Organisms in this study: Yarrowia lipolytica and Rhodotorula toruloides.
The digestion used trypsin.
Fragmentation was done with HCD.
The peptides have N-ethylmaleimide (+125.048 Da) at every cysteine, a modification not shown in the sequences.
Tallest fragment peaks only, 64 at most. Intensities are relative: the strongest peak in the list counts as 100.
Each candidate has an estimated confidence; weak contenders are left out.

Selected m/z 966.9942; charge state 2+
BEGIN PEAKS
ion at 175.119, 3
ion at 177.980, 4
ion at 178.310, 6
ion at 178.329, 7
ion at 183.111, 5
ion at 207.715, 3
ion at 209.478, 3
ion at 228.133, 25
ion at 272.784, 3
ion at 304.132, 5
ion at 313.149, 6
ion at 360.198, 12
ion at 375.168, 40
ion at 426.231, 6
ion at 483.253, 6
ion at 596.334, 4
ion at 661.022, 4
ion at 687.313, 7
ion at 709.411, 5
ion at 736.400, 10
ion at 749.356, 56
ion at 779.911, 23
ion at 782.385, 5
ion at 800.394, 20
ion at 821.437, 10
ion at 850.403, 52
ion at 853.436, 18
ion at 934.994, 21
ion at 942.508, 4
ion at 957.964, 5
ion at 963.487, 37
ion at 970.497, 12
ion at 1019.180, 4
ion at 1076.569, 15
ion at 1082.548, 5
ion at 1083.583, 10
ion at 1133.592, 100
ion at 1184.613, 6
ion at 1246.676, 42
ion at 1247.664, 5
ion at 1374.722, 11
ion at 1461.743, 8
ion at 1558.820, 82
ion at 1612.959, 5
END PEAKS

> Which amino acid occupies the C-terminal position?
That is arginine (R).

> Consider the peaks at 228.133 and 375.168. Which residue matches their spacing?
The residue mass of methionine (M) with oxidation is 147.035, which matches the gap of 147.035.

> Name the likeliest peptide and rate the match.
AGVM(ox)PSQIGIITPYEGQR (99%)

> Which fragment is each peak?
1133.592: y10 | 1558.820: y14 | 749.356: y6 | 850.403: y7 | 1246.676: y11 | 375.168: b4 | 963.487: y8 | 228.133: b3 | 779.911: y14^2+ | 934.994: prec-64^2+ | 800.394: b8 | 853.436: y15^2+ | 1076.569: y9 | 970.497: b10 | 360.198: y3 | 1374.722: y12 | 736.400: b8-64 | 1083.583: b11 | 687.313: b7 | 426.231: int. PSQI | 313.149: int. PSQ | 483.253: int. PSQIG | 782.385: b8-18 | 304.132: int. GVM(ox) | 942.508: a10 | 596.334: int. PSQIGI | 175.119: y1

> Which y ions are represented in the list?
y1, y3, y6, y7, y8, y9, y10, y11, y12, y14 and y15.

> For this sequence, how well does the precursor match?
theoretical_mz=966.9960; error=-1.9 ppm.

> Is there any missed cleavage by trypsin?
No, none.

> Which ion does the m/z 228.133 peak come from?
The peak at m/z 228.133 is assigned to b3, which represents the first 3 residues (AGV), charge 1+.